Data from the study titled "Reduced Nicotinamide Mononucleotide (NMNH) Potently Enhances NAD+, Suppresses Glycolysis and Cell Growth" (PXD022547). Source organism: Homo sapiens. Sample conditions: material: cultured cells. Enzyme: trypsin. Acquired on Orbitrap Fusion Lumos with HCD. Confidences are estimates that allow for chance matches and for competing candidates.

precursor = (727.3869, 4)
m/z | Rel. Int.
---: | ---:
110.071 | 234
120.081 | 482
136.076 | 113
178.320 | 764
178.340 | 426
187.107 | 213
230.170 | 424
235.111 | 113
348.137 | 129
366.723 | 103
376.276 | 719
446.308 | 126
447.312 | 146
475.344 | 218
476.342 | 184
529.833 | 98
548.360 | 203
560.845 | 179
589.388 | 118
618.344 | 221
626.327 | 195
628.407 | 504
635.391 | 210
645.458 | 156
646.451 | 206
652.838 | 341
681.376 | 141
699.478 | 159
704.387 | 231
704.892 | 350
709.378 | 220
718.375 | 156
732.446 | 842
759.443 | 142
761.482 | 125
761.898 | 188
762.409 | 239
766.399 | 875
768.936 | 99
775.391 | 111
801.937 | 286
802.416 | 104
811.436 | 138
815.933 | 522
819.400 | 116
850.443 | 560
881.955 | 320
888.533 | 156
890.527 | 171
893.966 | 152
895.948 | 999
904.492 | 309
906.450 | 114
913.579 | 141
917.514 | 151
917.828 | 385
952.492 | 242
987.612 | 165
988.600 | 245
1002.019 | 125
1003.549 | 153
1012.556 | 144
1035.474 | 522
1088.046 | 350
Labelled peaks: y1 = 376.276; y2 = 447.312; y3 = 548.360; y4 = 635.391; y5 = 732.446; y5++ = 366.723; y7 = 904.492; y13++ = 801.937; b11++ = 652.838; b12++ = 709.378; b13++ = 766.399; b14++ = 815.933; b15++ = 895.948; b16++ = 952.492; b17++ = 1002.019; b19++ = 1088.046; y14-H2O++ = 850.443; intact tag = 230.170
Candidate sequences:
1) [+229.1629]-TTGEGTSLRGDINVC[+57.0215]IVGDPSTAK[+229.1629] [99%]
Modifications: a TMT 6/10/11-plex tag on the N-terminus, carbamidomethylation on C15 and a TMT 6/10/11-plex tag on K24 | Molecular formula: C116[13C]8H210N32[15N]2O43S | Calculated mass: 2905.5221 Da | Error: -1.2 ppm | Backbone bonds with an ion: 12 of 23 | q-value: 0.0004 | Protein match: DNA replication licensing factor MCM6 (MCM6, Q14566) | Protein's organism: Homo sapiens | Observed mass: 2905.518 Da | Residues whose order the peaks leave open: T1-D11, G18-D19